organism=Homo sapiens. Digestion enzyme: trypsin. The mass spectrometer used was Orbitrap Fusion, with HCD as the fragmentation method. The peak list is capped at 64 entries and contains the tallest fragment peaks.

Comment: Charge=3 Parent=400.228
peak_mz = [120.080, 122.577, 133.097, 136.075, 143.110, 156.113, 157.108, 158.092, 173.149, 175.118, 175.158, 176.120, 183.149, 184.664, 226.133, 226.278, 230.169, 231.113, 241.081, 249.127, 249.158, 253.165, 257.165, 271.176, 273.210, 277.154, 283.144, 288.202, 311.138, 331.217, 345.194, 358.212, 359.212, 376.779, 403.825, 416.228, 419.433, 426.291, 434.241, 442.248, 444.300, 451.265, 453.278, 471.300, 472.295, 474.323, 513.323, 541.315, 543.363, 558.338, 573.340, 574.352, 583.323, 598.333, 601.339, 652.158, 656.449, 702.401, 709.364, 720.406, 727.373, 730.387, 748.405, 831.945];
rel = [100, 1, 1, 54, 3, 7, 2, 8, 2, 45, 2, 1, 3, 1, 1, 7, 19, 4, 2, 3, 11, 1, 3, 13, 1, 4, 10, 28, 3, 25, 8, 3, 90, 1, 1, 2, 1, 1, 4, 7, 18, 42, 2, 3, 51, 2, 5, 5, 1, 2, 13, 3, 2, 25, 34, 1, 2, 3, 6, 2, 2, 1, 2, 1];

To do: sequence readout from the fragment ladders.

The precursor is at m/z 400.228, its charge is 3+, and its neutral mass is 1197.662 Da.

y ladder as read from the C-terminus, with water plus a proton (19.018) as the base:
y1 175.118: +156.100 = R
y2 288.202: +113.084 = L/I
y3 451.265: +163.063 = Y
y4 598.333: +147.068 = F
y5 727.373: +129.040 = E
How far from the last y ion to MH+? 471.30 = possibly E + L/I, after taking off the terminal +229.16 (order not shown)

b ladder, read from the N-terminal end, beginning with a proton (1.007):
b1 359.212: +358.205 = E with the terminal +229.16
b2 472.295: +113.083 = L/I
b3 601.339: +129.044 = E
b4 748.405: +147.066 = F
Going from the last b ion to the whole peptide (MH+ minus water): 432.25 = an unassigned stretch

With a calculated mass of 1197.660 Da, [+229.1629]-ELEFYLR is the matched peptide. Note that the steps do not separate L from I.

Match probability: 98%
Assigned peaks: immonium F = 120.080, immonium Y = 136.075, y1-H2O = 157.108, y1-NH3 = 158.092, y1 = 175.118, y1 isotope = 176.120, y3(2+) = 226.133, intact tag = 230.169, int YL-CO = 249.158, y2-NH3 = 271.176, int YL = 277.154, int FY-CO = 283.144, y2 = 288.202, int FY = 311.138, a1 = 331.217, b1 = 359.212, y3-NH3 = 434.241, a2 = 444.300, y3 = 451.265, b2 = 472.295, a3 = 573.340, b3-H2O = 583.323, y4 = 598.333, b3 = 601.339, y5-H2O = 709.364, a4 = 720.406, y5 = 727.373, b4 = 748.405